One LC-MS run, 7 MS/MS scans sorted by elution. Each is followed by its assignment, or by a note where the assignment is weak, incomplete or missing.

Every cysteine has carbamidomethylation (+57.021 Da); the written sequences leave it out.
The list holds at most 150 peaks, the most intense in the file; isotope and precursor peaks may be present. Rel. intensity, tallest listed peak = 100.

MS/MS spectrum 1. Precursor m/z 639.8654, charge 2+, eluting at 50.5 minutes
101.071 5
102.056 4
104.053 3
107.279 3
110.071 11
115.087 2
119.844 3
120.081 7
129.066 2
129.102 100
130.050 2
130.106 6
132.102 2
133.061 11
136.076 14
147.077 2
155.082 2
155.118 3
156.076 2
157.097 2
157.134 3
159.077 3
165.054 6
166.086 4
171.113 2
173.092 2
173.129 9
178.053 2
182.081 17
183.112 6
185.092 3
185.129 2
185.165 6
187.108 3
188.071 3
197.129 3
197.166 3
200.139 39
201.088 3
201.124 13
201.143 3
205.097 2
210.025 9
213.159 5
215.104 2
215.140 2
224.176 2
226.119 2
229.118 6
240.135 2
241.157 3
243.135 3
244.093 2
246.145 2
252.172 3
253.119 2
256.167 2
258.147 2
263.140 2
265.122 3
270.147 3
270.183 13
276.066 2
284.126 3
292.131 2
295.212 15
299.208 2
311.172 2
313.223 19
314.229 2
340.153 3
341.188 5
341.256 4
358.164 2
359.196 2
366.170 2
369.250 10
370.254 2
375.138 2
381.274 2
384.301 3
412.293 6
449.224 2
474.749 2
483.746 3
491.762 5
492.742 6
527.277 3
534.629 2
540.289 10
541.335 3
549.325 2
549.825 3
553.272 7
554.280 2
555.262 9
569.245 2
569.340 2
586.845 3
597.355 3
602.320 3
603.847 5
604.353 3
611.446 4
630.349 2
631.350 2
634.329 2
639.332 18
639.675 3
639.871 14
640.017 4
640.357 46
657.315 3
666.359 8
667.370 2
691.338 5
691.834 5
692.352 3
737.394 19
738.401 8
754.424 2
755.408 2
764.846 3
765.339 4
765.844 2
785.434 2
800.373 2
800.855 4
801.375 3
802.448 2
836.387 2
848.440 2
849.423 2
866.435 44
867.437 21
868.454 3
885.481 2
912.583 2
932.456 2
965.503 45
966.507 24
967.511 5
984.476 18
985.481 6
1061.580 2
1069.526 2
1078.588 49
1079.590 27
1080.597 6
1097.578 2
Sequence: AKLVEAIRTNY at M+1
Chance of being right: 99%
Ions assigned: immonium E = 102.056, immonium Y = 136.076, y1+ = 182.081, b2-NH3+ = 183.112, b2+ = 200.139, b2+ isotope = 201.143, b3-H2O+ = 295.212, b3+ = 313.223, b3+ isotope = 314.229, KLV internal = 341.256, b4+ = 412.293, b5+ = 541.335, y4+ = 553.272, y4+ isotope = 554.280, y10++ = 603.847, y10++ isotope = 604.353, y5+ = 666.359, y6+ = 737.394, y6+ isotope = 738.401, y7+ = 866.435, y7+ isotope = 867.437, y8+ = 965.503, y8+ isotope = 966.507, y8+ 2nd isotope = 967.511, y9+ = 1078.588, y9+ isotope = 1079.590, y9+ 2nd isotope = 1080.597

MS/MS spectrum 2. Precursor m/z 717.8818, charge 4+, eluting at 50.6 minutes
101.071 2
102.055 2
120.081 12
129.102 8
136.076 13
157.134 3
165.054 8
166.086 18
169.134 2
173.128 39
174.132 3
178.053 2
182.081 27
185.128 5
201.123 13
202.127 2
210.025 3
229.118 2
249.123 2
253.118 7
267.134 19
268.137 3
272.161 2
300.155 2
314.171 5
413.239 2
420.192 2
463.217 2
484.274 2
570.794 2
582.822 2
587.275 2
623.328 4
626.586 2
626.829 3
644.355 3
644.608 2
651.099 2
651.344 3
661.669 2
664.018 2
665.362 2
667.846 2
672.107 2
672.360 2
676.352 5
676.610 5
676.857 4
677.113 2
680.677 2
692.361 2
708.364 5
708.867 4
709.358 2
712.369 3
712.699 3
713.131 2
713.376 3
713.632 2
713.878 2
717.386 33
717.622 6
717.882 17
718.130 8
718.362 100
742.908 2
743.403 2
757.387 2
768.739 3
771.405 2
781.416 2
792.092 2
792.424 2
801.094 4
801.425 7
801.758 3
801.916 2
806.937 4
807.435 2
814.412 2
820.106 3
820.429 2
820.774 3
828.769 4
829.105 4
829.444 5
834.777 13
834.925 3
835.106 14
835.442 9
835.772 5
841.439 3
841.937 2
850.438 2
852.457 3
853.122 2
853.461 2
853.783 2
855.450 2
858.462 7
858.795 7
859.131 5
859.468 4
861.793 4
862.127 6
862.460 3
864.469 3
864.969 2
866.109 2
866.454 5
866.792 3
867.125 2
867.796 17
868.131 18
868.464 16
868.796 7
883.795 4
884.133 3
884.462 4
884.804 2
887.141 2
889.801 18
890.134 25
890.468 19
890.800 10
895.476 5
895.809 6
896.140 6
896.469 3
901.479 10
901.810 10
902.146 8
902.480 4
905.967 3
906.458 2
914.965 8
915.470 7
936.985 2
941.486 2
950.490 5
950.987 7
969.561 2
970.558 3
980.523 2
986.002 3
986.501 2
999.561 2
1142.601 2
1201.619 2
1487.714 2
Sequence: SIAGTVKRADIKEDKDGKSRGMGTVTF at M+1
Chance of being right: 90%
Ions assigned: immonium E = 102.055, immonium F = 120.081, IA-CO internal = 157.134, y1+ = 166.086, a2+ = 173.128, a2+ isotope = 174.132, IA internal = 185.128, b2+ = 201.123, b2+ isotope = 202.127, DI internal = 229.118, y2-H2O+ = 249.123, y2+ = 267.134, y2+ isotope = 268.137, b3+ = 272.161, ADI internal = 300.155, y11++ = 570.794, y13++ = 692.361, precursor-H2O++++ = 713.131, precursor-NH3++++ = 713.376, precursor-NH3++++ isotope = 713.632, precursor-NH3++++ 2nd isotope = 713.878, b14++ = 742.908, b23+++ = 801.094, b23+++ isotope = 801.425, b23+++ 2nd isotope = 801.758, b24+++ = 834.777, b24+++ isotope = 835.106, b24+++ 2nd isotope = 835.442, b24+++ 3rd isotope = 835.772, b16++ = 864.469, b16++ isotope = 864.969, b25+++ = 867.796, b25+++ isotope = 868.131, b25+++ 2nd isotope = 868.464, b25+++ 3rd isotope = 868.796, y25+++ = 889.801, y25+++ isotope = 890.134, y25+++ 2nd isotope = 890.468, y25+++ 3rd isotope = 890.800, b26+++ = 901.479, b26+++ isotope = 901.810, b26+++ 2nd isotope = 902.146, b26+++ 3rd isotope = 902.480, b10+ = 999.561

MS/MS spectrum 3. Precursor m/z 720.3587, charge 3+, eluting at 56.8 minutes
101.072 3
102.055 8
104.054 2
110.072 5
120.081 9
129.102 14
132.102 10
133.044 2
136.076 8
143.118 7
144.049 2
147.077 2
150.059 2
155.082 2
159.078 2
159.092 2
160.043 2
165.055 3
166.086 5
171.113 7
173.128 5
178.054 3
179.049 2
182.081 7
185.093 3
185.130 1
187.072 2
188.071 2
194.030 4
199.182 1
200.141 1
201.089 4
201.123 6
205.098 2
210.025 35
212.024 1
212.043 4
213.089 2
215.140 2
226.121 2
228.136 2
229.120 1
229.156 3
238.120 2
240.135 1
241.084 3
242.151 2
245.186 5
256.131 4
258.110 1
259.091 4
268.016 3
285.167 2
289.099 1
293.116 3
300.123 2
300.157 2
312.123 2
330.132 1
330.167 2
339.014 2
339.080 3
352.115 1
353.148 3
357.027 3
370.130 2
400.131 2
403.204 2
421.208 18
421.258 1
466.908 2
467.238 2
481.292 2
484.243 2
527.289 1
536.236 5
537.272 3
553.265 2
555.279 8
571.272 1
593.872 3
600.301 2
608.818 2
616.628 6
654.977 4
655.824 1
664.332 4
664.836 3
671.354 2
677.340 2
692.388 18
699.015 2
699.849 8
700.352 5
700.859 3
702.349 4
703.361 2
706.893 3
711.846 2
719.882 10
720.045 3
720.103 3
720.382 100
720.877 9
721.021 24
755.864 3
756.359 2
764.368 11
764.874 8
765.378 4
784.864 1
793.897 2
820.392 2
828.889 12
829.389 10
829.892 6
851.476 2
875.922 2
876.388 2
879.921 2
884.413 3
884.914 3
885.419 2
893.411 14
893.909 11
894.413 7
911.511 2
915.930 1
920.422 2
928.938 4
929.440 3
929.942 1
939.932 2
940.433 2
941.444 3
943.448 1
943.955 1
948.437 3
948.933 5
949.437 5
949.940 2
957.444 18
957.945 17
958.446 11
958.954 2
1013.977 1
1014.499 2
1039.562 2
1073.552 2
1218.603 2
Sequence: RQKEQLQQCQAEEEAGLL at M+1
Chance of being right: 99%
Ions assigned: immonium Q = 101.072, immonium E = 102.055, y1+ = 132.102, immonium C(cam) = 133.044, AGL internal = 242.151, y2+ = 245.186, EAG internal = 258.110, b2+ = 285.167, AEE internal = 330.132, b9++ = 600.301, b10-NH3++ = 655.824, b10++ = 664.332, b10++ isotope = 664.836, b11++ = 699.849, b11++ isotope = 700.352, b11++ 2nd isotope = 700.859, b12-NH3++ = 755.864, b12-NH3++ isotope = 756.359, b12++ = 764.368, b12++ isotope = 764.874, b12++ 2nd isotope = 765.378, b13++ = 828.889, b13++ isotope = 829.389, b13++ 2nd isotope = 829.892, b14-H2O++ = 884.413, b14-H2O++ isotope = 884.914, b14-H2O++ 2nd isotope = 885.419, b14++ = 893.411, b14++ isotope = 893.909, b14++ 2nd isotope = 894.413, b7+ = 911.511, b15-NH3++ = 920.422, b15++ = 928.938, b15++ isotope = 929.440, b15++ 2nd isotope = 929.942, b16-H2O++ = 948.437, b16-NH3++ = 948.933, b16-NH3++ isotope = 949.437, b16-NH3++ 2nd isotope = 949.940, b16++ = 957.444, b16++ isotope = 957.945, b16++ 2nd isotope = 958.446, b16++ 3rd isotope = 958.954, b17++ = 1013.977, b8+ = 1039.562

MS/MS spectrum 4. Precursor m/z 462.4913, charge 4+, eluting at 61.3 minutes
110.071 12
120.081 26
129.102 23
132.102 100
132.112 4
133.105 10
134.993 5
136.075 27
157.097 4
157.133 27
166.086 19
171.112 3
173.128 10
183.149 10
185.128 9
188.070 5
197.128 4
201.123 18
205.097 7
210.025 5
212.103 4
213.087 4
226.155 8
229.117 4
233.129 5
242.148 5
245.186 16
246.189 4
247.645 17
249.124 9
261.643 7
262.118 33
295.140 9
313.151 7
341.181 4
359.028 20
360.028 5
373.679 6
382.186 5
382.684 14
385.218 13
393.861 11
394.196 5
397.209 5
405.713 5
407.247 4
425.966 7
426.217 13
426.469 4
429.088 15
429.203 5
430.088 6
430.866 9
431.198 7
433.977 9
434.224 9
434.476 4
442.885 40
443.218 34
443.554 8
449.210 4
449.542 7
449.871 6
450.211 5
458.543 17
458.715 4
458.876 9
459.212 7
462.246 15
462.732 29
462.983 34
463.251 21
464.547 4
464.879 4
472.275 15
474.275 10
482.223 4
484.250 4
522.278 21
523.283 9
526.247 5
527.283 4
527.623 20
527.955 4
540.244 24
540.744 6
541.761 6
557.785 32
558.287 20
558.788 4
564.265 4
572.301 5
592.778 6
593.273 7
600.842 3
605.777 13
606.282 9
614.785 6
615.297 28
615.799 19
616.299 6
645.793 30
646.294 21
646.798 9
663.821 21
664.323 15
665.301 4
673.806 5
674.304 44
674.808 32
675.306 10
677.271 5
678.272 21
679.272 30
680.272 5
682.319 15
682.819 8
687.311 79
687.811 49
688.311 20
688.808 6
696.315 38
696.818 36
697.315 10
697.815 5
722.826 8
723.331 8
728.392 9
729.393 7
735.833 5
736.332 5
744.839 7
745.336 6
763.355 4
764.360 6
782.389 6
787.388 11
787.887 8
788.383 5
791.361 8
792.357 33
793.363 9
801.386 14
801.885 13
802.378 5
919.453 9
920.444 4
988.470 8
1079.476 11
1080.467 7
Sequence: YPEVRHHCPNTPIIL at M+1
Chance of being right: 99%
Ions assigned: immonium H = 110.071, y1+ = 132.102, y1+ isotope = 133.105, immonium Y = 136.075, a2+ = 233.129, y2+ = 245.186, y2+ isotope = 246.189, PNT-H2O internal = 295.140, PNT internal = 313.151, EVR internal = 385.218, y13++++ = 397.209, b10+++ = 430.866, b10+++ isotope = 431.198, b11+++ = 464.547, b11+++ isotope = 464.879, EVRH internal = 522.278, PNTPI internal = 523.283, b8++ = 540.244, b8++ isotope = 540.744, b10++ = 645.793, b10++ isotope = 646.294, b10++ 2nd isotope = 646.798, b11-H2O++ = 687.311, b11-H2O++ isotope = 687.811, b11-H2O++ 2nd isotope = 688.311, b11-H2O++ 3rd isotope = 688.808, b11++ = 696.315, b11++ isotope = 696.818, b11++ 2nd isotope = 697.315, b11++ 3rd isotope = 697.815, b12-H2O++ = 735.833, b12-H2O++ isotope = 736.332, b12++ = 744.839, b12++ isotope = 745.336, b6+ = 782.389, b13++ = 801.386, b13++ isotope = 801.885, b7+ = 919.453, b8+ = 1079.476

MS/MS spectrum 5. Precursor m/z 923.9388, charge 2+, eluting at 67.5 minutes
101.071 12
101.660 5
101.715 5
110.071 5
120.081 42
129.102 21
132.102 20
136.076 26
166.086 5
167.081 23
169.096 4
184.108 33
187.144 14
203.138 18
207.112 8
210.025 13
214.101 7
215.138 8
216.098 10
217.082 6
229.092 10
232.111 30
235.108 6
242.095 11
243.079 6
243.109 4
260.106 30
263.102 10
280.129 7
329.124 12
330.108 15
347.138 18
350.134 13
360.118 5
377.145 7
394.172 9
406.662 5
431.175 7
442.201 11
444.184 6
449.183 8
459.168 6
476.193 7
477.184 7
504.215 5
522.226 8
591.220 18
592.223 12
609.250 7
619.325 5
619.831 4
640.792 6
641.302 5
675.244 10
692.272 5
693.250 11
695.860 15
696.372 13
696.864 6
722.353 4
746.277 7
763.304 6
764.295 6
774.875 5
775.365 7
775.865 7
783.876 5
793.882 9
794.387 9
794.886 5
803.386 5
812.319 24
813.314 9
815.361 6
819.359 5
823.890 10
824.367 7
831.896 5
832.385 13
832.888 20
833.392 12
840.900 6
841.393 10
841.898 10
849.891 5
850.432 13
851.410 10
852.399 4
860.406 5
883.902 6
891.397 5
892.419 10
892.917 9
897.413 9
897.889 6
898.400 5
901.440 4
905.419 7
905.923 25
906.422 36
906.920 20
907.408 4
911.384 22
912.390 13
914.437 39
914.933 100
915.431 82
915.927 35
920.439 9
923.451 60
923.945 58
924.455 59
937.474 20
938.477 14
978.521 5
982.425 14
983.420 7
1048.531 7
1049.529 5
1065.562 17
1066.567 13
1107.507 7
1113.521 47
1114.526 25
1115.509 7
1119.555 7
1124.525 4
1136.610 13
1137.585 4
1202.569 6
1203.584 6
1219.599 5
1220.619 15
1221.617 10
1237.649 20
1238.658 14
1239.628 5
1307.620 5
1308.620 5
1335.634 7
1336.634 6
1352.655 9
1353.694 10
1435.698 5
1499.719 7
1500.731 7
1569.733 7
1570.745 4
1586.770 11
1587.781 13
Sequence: QMSFDTAKSKLSQNNF at M+1
Chance of being right: 90%
Ions assigned: a1+ = 101.071, immonium F = 120.081, y1+ = 166.086, SF-CO internal = 207.112, SQ internal = 216.098, DT internal = 217.082, NN internal = 229.092, a2+ = 232.111, SF internal = 235.108, b2-H2O+ = 242.095, b2-NH3+ = 243.079, QN internal = 243.109, b2+ = 260.106, y2-NH3+ = 263.102, y2+ = 280.129, b3-H2O+ = 329.124, b3-NH3+ = 330.108, b3+ = 347.138, SFD internal = 350.134, y3-NH3+ = 377.145, y3+ = 394.172, SQNN internal = 444.184, b4-H2O+ = 476.193, b4-NH3+ = 477.184, y4+ = 522.226, b5-H2O+ = 591.220, b5-H2O+ isotope = 592.223, b11++ = 619.325, b11++ isotope = 619.831, b6-H2O+ = 692.272, b6-NH3+ = 693.250, y6+ = 722.353, b7-H2O+ = 763.304, b7-NH3+ = 764.295, b14-H2O++ = 774.875, b14-NH3++ = 775.365, b14-NH3++ isotope = 775.865, b14++ = 783.876, y14++ = 793.882, y14++ isotope = 794.387, y14++ 2nd isotope = 794.886, b15-H2O++ = 831.896, b15-NH3++ = 832.385, b15-NH3++ isotope = 832.888, b15-NH3++ 2nd isotope = 833.392, b15++ = 840.900, y7+ = 850.432, b8-H2O+ = 891.397, precursor-H2O++ = 914.437, precursor-NH3++ = 914.933, precursor-NH3++ isotope = 915.431, precursor-NH3++ 2nd isotope = 915.927, y8-NH3+ = 920.439, y8+ = 937.474, y8+ isotope = 938.477, y9-NH3+ = 1048.531, y9-NH3+ isotope = 1049.529, y9+ = 1065.562, y9+ isotope = 1066.567, b10-NH3+ = 1107.507, b10+ = 1124.525, y10+ = 1136.610, b11-H2O+ = 1219.599, b11-NH3+ = 1220.619, b11-NH3+ isotope = 1221.617, b11+ = 1237.649, b11+ isotope = 1238.658, b12-NH3+ = 1307.620, b12-NH3+ isotope = 1308.620, y12-NH3+ = 1335.634, y12-NH3+ isotope = 1336.634, y12+ = 1352.655, b13-NH3+ = 1435.698, y13+ = 1499.719, y13+ isotope = 1500.731, y14-NH3+ = 1569.733, y14-NH3+ isotope = 1570.745, y14+ = 1586.770, y14+ isotope = 1587.781

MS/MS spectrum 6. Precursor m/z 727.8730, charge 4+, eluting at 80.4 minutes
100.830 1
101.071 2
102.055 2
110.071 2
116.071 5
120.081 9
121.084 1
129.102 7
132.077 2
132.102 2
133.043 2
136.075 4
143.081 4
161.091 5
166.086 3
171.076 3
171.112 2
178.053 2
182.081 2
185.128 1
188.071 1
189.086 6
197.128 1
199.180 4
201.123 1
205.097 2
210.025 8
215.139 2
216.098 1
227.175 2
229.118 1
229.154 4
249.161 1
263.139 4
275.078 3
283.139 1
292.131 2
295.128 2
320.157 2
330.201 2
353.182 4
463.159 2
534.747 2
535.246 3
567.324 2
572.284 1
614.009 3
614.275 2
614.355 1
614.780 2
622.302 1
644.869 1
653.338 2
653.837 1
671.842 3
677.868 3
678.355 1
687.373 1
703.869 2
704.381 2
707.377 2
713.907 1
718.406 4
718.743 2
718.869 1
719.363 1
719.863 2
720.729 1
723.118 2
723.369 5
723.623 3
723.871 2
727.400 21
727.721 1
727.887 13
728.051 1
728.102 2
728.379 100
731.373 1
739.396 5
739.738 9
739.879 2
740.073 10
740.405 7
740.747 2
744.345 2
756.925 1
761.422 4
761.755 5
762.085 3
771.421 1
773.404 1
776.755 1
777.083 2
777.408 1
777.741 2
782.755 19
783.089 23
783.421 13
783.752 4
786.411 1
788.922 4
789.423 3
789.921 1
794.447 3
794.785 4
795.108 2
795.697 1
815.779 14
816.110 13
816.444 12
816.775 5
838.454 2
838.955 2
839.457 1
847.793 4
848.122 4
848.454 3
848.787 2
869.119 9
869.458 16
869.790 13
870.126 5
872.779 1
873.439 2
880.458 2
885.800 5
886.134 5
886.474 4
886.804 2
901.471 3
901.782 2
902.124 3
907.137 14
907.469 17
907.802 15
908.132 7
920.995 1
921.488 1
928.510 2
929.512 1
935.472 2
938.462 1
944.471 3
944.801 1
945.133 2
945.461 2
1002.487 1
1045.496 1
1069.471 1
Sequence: STNCVEGTARGVVVATGDRTVM[+15.9949]GRIATL at M+1
Chance of being right: 90%
Ions assigned: immonium E = 102.055, y1+ = 132.102, immonium C(cam) = 133.043, a2+ = 161.091, b2-H2O+ = 171.076, b2+ = 189.086, y2-H2O+ = 215.139, b4+ = 463.159, y10++ = 567.324, y12++ = 653.338, y12++ isotope = 653.837, y13++ = 703.869, y21+++ = 720.729, precursor-H2O++++ = 723.118, precursor-NH3++++ = 723.369, precursor-NH3++++ isotope = 723.623, precursor-NH3++++ 2nd isotope = 723.871, y14++ = 739.396, y22+++ = 739.738, y22+++ isotope = 740.073, y22+++ 2nd isotope = 740.405, y15-CH4SO++ = 756.925, y23+++ = 782.755, y23+++ isotope = 783.089, y23+++ 2nd isotope = 783.421, y23+++ 3rd isotope = 783.752, y15++ = 788.922, y15++ isotope = 789.423, y15++ 2nd isotope = 789.921, y24+++ = 815.779, y24+++ isotope = 816.110, y24+++ 2nd isotope = 816.444, y24+++ 3rd isotope = 816.775, y16++ = 838.454, y16++ isotope = 838.955, y16++ 2nd isotope = 839.457, y25+++ = 869.119, y25+++ isotope = 869.458, y25+++ 2nd isotope = 869.790, y25+++ 3rd isotope = 870.126, y26+++ = 907.137, y26+++ isotope = 907.469, y26+++ 2nd isotope = 907.802, y26+++ 3rd isotope = 908.132

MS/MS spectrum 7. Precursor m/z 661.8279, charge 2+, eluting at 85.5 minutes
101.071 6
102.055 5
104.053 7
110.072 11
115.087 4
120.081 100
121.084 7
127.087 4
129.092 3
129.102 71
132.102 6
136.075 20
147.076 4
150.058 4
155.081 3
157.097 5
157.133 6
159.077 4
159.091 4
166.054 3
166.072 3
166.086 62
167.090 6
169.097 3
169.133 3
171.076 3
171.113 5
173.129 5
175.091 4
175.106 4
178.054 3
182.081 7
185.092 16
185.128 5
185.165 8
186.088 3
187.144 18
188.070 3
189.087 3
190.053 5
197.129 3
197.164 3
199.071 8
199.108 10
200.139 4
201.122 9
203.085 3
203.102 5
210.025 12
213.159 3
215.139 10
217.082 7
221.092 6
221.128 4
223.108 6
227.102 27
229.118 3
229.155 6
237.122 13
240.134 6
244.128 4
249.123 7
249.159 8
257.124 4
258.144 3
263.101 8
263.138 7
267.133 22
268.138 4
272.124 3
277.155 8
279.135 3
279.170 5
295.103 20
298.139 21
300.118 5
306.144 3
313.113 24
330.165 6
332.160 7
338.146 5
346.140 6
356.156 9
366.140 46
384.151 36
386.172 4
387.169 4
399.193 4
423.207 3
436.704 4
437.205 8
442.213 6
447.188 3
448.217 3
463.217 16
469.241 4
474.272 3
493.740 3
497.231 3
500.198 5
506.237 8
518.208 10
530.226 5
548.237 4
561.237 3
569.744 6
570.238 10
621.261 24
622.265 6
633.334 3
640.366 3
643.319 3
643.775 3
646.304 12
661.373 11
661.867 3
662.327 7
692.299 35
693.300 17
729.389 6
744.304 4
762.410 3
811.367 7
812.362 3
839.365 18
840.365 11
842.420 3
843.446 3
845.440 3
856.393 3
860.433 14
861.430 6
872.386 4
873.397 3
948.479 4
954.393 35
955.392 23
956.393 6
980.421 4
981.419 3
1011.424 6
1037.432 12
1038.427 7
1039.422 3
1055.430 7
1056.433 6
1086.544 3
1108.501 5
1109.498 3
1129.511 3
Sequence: TLKPGTMMPEAF
Chance of being right: 75%
Ions assigned: immonium E = 102.055, immonium M = 104.053, immonium F = 120.081, immonium F isotope = 121.084, y1+ = 166.086, y1+ isotope = 167.090, a2+ = 187.144, b2-H2O+ = 197.129, b2+ = 215.139, y2+ = 237.122, PEA internal = 298.139, PGTM internal = 387.169, y4+ = 463.217, PGTMM internal = 518.208, b7+ = 729.389, b8-H2O+ = 842.420, b8+ = 860.433, b8+ isotope = 861.430, y9+ = 980.421, y9+ isotope = 981.419, b10+ = 1086.544, y10+ = 1108.501, y10+ isotope = 1109.498

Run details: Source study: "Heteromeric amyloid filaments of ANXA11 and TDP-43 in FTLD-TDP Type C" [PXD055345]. Sample source (organism): Homo sapiens. Sample details: material: prefrontal cortex, sarkosyl-insoluble filament extract; clinical group: FTLD-TDP type C; extract: sarkosyl-insoluble, chymotrypsin digest; fraction: 1. Protein cleavage by chymotrypsin. The instrument was Q Exactive Plus, and the fragmentation method was HCD.